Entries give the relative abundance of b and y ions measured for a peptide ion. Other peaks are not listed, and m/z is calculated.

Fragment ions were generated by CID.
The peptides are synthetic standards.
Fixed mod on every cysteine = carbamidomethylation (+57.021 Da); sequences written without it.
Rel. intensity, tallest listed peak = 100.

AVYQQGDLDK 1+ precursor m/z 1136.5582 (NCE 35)
966.453 = 100 <y8>, 547.272 = 52 <y5>, 990.453 = 36 <b9>, 762.342 = 31 <b7>, 675.331 = 23 <y6>, 590.293 = 22 <b5>, 803.389 = 22 <y7>, 875.426 = 19 <b8>,
375.224 = 18 <y3>, 490.251 = 11 <y4>, 462.235 = 10 <b4>, 647.315 = 6 <b6>, 1065.521 = 5 <y9>, 334.176 = 2 <b3>

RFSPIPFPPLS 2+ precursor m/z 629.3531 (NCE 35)
601.346 = 100 <b5>, 845.467 = 57 <b7>, 413.239 = 54 <y4>, 576.832 = 37 <b10²⁺>, 657.361 = 36 <y6>, 520.290 = 8 <b9²⁺>, 471.763 = 7 <b8²⁺>, 560.308 = 3 <y5>,
316.187 = 2 <y3>, 391.209 = 2 <b3>, 698.398 = 2 <b6>, 867.497 = 2 <y8>, 942.520 = 2 <b8>, 423.237 = 1 <b7²⁺>, 488.262 = 1 <b4>

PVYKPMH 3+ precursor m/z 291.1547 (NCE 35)
387.702 = 100 <y6²⁺>, 338.168 = 77 <y5²⁺>, 384.170 = 48 <y3>, 192.589 = 37 <y3²⁺>, 156.077 = 32 <y1>, 197.128 = 23 <b2>, 244.647 = 22 <b4²⁺>, 360.192 = 10 <b3>,
512.265 = 9 <y4>, 358.694 = 4 <b6²⁺>, 256.636 = 2 <y4²⁺>, 488.287 = 2 <b4>